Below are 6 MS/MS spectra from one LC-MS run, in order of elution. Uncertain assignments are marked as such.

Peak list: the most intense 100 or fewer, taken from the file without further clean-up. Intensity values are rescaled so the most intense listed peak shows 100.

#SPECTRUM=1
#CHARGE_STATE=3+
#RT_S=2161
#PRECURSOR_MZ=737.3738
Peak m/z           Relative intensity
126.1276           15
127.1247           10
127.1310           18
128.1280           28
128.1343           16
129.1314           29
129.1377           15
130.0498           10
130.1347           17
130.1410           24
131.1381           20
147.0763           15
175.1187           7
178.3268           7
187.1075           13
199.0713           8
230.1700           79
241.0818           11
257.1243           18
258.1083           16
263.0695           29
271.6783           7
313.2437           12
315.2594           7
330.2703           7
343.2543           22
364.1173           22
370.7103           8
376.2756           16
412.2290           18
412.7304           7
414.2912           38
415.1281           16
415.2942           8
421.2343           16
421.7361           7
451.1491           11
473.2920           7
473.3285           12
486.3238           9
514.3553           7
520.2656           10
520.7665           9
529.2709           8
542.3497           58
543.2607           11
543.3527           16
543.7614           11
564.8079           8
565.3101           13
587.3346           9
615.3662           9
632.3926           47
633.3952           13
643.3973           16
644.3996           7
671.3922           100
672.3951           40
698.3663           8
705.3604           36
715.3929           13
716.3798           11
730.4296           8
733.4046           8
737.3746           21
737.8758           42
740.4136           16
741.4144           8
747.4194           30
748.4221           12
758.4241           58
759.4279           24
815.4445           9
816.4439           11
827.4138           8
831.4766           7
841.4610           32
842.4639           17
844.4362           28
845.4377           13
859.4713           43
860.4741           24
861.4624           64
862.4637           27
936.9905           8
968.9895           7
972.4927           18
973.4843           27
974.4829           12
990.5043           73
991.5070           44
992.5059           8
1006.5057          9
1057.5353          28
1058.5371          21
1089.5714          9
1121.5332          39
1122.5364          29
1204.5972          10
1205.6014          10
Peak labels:
147.0763: y1+ +Q
632.3926: y3+ +K(tmt)Q
747.4194: y4+ +D
861.4624: y5+ +N
990.5043: y6+ +E
1089.5714: y7+ +V
1204.5972: y8+ +D
343.2543: b1+ +(tmt)-L
414.2912: b2+ +A
542.3497: b3+ +Q
671.3922: b4+ +E
758.4241: b5+ +S
859.4713: b6+ +T
1006.5057: b7+ +M(ox)
1121.5332: b8+ +D
257.1243: y2-H2O+
258.1083: y2-NH3+
615.3662: y3-NH3+
844.4362: y5-NH3+
972.4927: y6-H2O+
973.4843: y6-NH3+
740.4136: b5-H2O+
841.4610: b6-H2O+
1057.5353: b8-CH4SO+
315.2594: a1+
514.3553: a3+
643.3973: a4+
730.4296: a5+
831.4766: a6+
737.3746: precursor+++
263.0695: M(ox)D internal
364.1173: TM(ox)D internal
451.1491: STM(ox)D internal
473.2920: DK(tmt) internal
486.3238: K(tmt)Q internal
587.3346: NDK(tmt) internal
715.3929: NDK(tmt)Q internal
716.3798: ENDK(tmt) internal
230.1700: tag ion
126.1276: reporter ion
127.1247: reporter ion
127.1310: reporter ion
128.1280: reporter ion
128.1343: reporter ion
129.1314: reporter ion
129.1377: reporter ion
130.1347: reporter ion
130.1410: reporter ion
131.1381: reporter ion
415.2942: b2+ 13C
543.3527: b3+ 13C
633.3952: y3+ 13C
644.3996: a4+ 13C
672.3951: b4+ 13C
741.4144: b5-H2O+ 13C
748.4221: y4+ 13C
759.4279: b5+ 13C
842.4639: b6-H2O+ 13C
845.4377: y5-NH3+ 13C
860.4741: b6+ 13C
862.4637: y5+ 13C
974.4829: y6-NH3+ 13C
991.5070: y6+ 13C
992.5059: y6+ 13C2
1058.5371: b8-CH4SO+ 13C
1122.5364: b8+ 13C
1205.6014: y8+ 13C
Putative IDs:
1. (tmt)-LAQESTM(ox)DVENDK(tmt)QQ	almost certain, 99%
Formula: C85[13C]8H154N22[15N]2O35S; Backbone bonds with an ion: 13 of 14; Protein's organism: Mus musculus; Observed mass: 2209.100 Da; Order taken from the database: K13-Q14

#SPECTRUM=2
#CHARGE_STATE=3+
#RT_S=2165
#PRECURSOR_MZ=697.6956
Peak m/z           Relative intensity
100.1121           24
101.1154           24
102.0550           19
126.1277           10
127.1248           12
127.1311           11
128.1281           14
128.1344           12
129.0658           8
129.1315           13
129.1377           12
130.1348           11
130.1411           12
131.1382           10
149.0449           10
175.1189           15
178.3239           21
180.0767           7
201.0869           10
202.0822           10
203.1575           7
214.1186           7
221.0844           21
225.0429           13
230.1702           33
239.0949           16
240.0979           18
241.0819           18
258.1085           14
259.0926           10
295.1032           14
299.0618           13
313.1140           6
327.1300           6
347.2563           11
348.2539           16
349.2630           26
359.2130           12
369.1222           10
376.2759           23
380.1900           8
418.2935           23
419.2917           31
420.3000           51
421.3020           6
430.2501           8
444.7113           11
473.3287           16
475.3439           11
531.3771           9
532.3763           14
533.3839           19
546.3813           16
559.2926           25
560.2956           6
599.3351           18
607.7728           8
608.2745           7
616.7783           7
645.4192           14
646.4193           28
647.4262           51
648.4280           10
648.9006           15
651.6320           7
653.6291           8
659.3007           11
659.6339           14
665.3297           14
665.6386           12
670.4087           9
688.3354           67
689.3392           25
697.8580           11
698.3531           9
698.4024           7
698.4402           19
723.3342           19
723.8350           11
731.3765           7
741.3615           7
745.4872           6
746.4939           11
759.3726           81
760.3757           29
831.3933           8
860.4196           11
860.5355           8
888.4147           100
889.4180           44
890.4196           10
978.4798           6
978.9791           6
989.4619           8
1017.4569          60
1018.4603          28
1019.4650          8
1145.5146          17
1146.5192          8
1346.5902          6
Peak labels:
376.2759: y1+ +K(tmt)
359.2130: b1+ +(tmt)-Q(deam)
430.2501: b2+ +A
559.2926: b3+ +E
688.3354: b4+ +E
759.3726: b5+ +A
888.4147: b6+ +E
1017.4569: b7+ +E
1145.5146: b8+ +Q
1346.5902: b10+ +SN
741.3615: b5-H2O+
731.3765: a5+
860.4196: a6+
989.4619: a7+
102.0550: immonium E
230.1702: tag ion
126.1277: reporter ion
127.1248: reporter ion
127.1311: reporter ion
128.1281: reporter ion
128.1344: reporter ion
129.1315: reporter ion
129.1377: reporter ion
130.1348: reporter ion
130.1411: reporter ion
131.1382: reporter ion
560.2956: b3+ 13C
689.3392: b4+ 13C
760.3757: b5+ 13C
889.4180: b6+ 13C
890.4196: b6+ 13C2
1018.4603: b7+ 13C
1019.4650: b7+ 13C2
1146.5192: b8+ 13C
Putative IDs:
1. (tmt)-Q(deam)AEEAEEQSNANLAK(tmt)	almost certain, 99%
Formula: C81[13C]8H145N21[15N]2O34; Backbone bonds with an ion: 10 of 14; Protein's organism: Mus musculus; Observed mass: 2090.065 Da; Order taken from the database: S9-N10, A11-A14

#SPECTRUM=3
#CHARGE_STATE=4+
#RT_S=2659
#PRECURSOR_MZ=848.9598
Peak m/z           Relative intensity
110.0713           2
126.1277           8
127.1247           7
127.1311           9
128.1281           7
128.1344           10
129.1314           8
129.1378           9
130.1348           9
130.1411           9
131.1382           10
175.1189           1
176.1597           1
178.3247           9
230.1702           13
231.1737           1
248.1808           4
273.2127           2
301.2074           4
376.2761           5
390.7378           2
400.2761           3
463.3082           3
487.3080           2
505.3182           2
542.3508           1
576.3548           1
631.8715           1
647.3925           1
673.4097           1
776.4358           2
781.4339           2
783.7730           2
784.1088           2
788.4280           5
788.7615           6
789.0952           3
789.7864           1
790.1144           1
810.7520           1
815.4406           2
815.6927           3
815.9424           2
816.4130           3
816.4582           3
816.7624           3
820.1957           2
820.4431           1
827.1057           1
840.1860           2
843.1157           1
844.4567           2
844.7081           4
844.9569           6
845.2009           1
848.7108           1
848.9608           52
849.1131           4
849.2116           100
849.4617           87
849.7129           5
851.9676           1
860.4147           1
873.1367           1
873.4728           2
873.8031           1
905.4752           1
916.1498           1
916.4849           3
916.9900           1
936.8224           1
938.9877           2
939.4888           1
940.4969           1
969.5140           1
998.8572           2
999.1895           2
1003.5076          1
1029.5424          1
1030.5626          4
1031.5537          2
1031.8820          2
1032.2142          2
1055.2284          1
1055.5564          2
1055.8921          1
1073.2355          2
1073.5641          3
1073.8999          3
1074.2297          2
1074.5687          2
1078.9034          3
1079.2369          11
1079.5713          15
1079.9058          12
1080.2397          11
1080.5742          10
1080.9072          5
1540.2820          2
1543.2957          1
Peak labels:
376.2761: y1+ +K(tmt)
505.3182: y2+ +E
576.3548: y3+ +A
647.3925: y4+ +A
776.4358: y5+ +E
905.4752: y6+ +E
631.8715: y7++ +K(tmt)
781.4339: y11++
938.9877: y14++ +GEE
1003.5076: y15++ +E
788.4280: y16+++ +K(tmt)
969.5140: y21+++
301.2074: b1+ +(tmt)-A
400.2761: b2+ +V
487.3080: b3+ +S
673.4097: b5+ +VS
1030.5626: b8+ +IQ(deam)D
851.9676: b12++
916.4849: b13++ +E
873.1367: b19+++
916.1498: b20+++ +E
273.2127: a1+
844.4567: precursor-H2O++++
844.7081: precursor-NH3++++
848.9608: precursor++++
230.1702: tag ion
126.1277: reporter ion
127.1247: reporter ion
127.1311: reporter ion
128.1281: reporter ion
128.1344: reporter ion
129.1314: reporter ion
129.1378: reporter ion
130.1348: reporter ion
130.1411: reporter ion
131.1382: reporter ion
231.1737: tag ion 13C
788.7615: y16+++ 13C
789.0952: y16+++ 13C2
844.9569: precursor-NH3++++ 13C
845.2009: precursor-NH3++++ 13C2
849.2116: precursor++++ 13C
849.4617: precursor++++ 13C2
849.7129: precursor++++ 13C3
873.4728: b19+++ 13C
873.8031: b19+++ 13C2
916.9900: b13++ 13C
939.4888: y14++ 13C
Putative IDs:
1. (tmt)-AVSVSIQ(deam)DK(tmt)EGEEGAGNK(tmt)EEAAEK(tmt)	almost certain, 98%
Formula: C133[13C]16H246N32[15N]4O52; Backbone bonds with an ion: 16 of 23; Protein's organism: Mus musculus; Observed mass: 3391.810 Da; Order taken from the database: V4-S5, I6-D8, G11-E12, G14-N17

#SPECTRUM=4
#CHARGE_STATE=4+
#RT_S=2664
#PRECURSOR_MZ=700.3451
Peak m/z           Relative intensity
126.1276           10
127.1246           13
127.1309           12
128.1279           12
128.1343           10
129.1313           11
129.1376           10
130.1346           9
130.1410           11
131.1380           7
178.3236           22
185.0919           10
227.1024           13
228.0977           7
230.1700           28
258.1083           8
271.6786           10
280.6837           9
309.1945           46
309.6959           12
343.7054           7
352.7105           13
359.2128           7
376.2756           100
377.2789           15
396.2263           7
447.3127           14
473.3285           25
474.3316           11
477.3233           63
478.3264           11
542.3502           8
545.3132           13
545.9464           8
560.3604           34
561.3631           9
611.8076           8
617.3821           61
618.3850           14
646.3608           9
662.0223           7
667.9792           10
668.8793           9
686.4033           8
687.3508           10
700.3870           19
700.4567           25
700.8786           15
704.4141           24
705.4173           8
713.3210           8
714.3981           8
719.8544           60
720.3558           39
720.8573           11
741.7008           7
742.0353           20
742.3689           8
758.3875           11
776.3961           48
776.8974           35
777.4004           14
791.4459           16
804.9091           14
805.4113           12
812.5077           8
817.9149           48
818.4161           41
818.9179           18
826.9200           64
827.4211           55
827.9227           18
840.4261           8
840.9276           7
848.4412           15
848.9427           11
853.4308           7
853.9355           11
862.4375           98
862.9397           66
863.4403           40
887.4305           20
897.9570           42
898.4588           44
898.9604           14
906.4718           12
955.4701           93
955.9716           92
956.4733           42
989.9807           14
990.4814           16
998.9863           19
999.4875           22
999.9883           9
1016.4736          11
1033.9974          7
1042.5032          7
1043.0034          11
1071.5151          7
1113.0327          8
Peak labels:
376.2756: y1+ +K(tmt)
477.3233: y2+ +T
359.2128: b1+ +(tmt)-E
545.3132: b3+ +SV
646.3608: b4+ +T
862.4375: b6+ +TD
719.8544: b11++
776.3961: b12++ +I
826.9200: b13++ +T
897.9570: b15++ +AA
560.3604: y3-H3PO4+
280.6837: y3-H3PO4++
617.3821: y4-H3PO4+
309.1945: y4-H3PO4++
704.4141: y5-H3PO4+
352.7105: y5-H3PO4++
791.4459: y6-H3PO4+
396.2263: y6-H3PO4++
817.9149: b13-H2O++
853.4308: b14-H2O++
989.9807: b17-NH3++
230.1700: tag ion
126.1276: reporter ion
127.1246: reporter ion
127.1309: reporter ion
128.1279: reporter ion
128.1343: reporter ion
129.1313: reporter ion
129.1376: reporter ion
130.1346: reporter ion
130.1410: reporter ion
131.1380: reporter ion
309.6959: y4-H3PO4++ 13C
377.2789: y1+ 13C
478.3264: y2+ 13C
561.3631: y3-H3PO4+ 13C
618.3850: y4-H3PO4+ 13C
705.4173: y5-H3PO4+ 13C
720.3558: b11++ 13C
720.8573: b11++ 13C2
776.8974: b12++ 13C
777.4004: b12++ 13C2
818.4161: b13-H2O++ 13C
818.9179: b13-H2O++ 13C2
827.4211: b13++ 13C
827.9227: b13++ 13C2
853.9355: b14-H2O++ 13C
863.4403: b6+ 13C
898.4588: b15++ 13C
898.9604: b15++ 13C2
990.4814: b17-NH3++ 13C
Putative IDs:
1. (tmt)-ESVTTDAGRYEITAANSSGT(ph)TK(tmt) via the M+1 peak	highly likely, 90%
2. (tmt)-ESVTTDAGRYEITAAN(deam)SS(ph)GTTK(tmt)	less likely, 5%
Formula: C108[13C]8H192N29[15N]2O46P; Backbone bonds with an ion: 10 of 21; Protein's organism: Mus musculus; Observed mass: 2797.351 Da (M+1 peak); Order taken from the database: S2-V3, T5-D6, A7-E11, N16-T20

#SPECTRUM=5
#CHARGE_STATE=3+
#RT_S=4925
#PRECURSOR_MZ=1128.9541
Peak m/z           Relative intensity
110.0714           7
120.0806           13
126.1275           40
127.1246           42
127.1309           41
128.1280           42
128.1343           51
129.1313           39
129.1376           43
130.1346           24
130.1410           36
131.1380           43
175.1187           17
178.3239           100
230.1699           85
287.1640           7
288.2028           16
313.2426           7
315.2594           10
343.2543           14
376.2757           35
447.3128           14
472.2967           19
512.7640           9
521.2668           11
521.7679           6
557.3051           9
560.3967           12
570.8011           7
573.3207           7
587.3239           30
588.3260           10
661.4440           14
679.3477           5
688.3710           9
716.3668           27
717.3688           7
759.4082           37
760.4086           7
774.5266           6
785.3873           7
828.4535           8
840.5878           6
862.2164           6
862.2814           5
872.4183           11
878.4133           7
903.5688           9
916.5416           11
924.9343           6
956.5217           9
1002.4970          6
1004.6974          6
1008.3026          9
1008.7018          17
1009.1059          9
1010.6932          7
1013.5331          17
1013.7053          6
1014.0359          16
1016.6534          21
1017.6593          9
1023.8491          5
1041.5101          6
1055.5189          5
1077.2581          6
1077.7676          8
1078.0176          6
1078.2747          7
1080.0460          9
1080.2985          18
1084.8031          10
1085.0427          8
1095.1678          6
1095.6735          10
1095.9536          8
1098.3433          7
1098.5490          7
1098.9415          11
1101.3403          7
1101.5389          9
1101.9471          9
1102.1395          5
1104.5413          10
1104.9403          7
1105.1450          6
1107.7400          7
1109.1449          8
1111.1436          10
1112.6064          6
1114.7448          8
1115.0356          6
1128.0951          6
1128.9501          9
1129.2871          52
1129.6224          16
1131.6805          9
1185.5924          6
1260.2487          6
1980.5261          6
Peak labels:
376.2757: y1+ +K(tmt)
447.3128: y2+ +A
560.3967: y3+ +L
661.4440: y4+ +T
774.5266: y5+ +L
903.5688: y6+ +E
1016.6534: y7+ +L
1131.6805: y8+ +D
916.5416: y12++
1095.1678: y13++ +K(tmt)
343.2543: b1+ +(tmt)-L
472.2967: b2+ +E
587.3239: b3+ +D
716.3668: b4+ +E
315.2594: a1+
688.3710: a4+
230.1699: tag ion
126.1275: reporter ion
127.1246: reporter ion
127.1309: reporter ion
128.1280: reporter ion
128.1343: reporter ion
129.1313: reporter ion
129.1376: reporter ion
130.1346: reporter ion
130.1410: reporter ion
131.1380: reporter ion
588.3260: b3+ 13C
717.3688: b4+ 13C
1017.6593: y7+ 13C
1095.6735: y13++ 13C
Putative IDs:
1. (tmt)-LEDEC(mmts)SELK(tmt)K(tmt)DIDDLELTLAK(tmt) via the M+2 peak	almost certain, 99%
Formula: C136[13C]16H256N28[15N]4O48S2; Backbone bonds with an ion: 14 of 20; Observed mass: 3383.840 Da (M+2 peak); Order taken from the database: C5-L8, K10-D13

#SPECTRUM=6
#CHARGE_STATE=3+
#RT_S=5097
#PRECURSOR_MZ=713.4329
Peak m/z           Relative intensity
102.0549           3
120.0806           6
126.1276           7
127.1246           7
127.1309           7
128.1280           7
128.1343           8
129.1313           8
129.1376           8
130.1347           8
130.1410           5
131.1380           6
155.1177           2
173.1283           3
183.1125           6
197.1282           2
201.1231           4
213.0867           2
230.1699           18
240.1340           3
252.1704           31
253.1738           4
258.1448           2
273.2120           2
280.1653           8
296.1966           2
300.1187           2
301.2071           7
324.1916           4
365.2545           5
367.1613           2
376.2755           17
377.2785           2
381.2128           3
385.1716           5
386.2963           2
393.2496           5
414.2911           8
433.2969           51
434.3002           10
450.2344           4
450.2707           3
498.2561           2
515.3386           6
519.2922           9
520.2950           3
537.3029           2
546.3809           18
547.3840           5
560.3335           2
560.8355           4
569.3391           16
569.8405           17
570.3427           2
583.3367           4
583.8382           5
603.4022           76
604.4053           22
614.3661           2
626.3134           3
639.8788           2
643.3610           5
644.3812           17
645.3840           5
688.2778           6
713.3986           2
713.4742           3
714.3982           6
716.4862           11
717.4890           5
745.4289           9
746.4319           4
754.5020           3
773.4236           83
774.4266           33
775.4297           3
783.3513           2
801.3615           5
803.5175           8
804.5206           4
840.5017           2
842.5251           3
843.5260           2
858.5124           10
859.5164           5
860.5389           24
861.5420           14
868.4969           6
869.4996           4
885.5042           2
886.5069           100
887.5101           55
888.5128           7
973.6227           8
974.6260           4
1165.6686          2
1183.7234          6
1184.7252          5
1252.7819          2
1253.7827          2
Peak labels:
376.2755: y1+ +K(tmt)
433.2969: y2+ +G
546.3809: y3+ +L
603.4022: y4+ +G
716.4862: y5+ +I
803.5175: y6+ +S
860.5389: y7+ +G
973.6227: y8+ +L
301.2071: b1+ +(tmt)-A
414.2911: b2+ +I
515.3386: b3+ +T
868.4969: b6+ +Q(-nh3)EL
1165.6686: b9+ +PSL
842.5251: y7-H2O+
1252.7819: y11-H2O+
273.2120: a1+
386.2963: a2+
840.5017: a6+
240.1340: LGS-H2O internal
258.1448: LGS internal
102.0549: immonium E
230.1699: tag ion
126.1276: reporter ion
127.1246: reporter ion
127.1309: reporter ion
128.1280: reporter ion
128.1343: reporter ion
129.1313: reporter ion
129.1376: reporter ion
130.1347: reporter ion
130.1410: reporter ion
131.1380: reporter ion
377.2785: y1+ 13C
434.3002: y2+ 13C
547.3840: y3+ 13C
604.4053: y4+ 13C
717.4890: y5+ 13C
804.5206: y6+ 13C
843.5260: y7-H2O+ 13C
861.5420: y7+ 13C
869.4996: b6+ 13C
974.6260: y8+ 13C
1253.7827: y11-H2O+ 13C
Putative IDs:
1. (tmt)-AITQ(-nh3)ELPSLLGSIGLGK(tmt)	more likely than not, 70%
2. other	less likely, 30%
Observed mass: 2137.277 Da

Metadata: Biological source: Mus musculus. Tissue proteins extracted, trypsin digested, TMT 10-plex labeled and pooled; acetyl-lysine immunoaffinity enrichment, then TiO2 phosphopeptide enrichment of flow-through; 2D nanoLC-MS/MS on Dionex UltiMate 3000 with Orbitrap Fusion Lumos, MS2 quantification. Recorded for this sample: strain: C57BL/6J; material: quadriceps muscle; extract: TiO2 phosphopeptide enrichment (acetyl-lysine flow-through); sex: male; mixed groups: young, aged, aged + Corylin, pooled reference. Digestion protease: trypsin. The mass spectrometer used for acquisition was Orbitrap Fusion Lumos.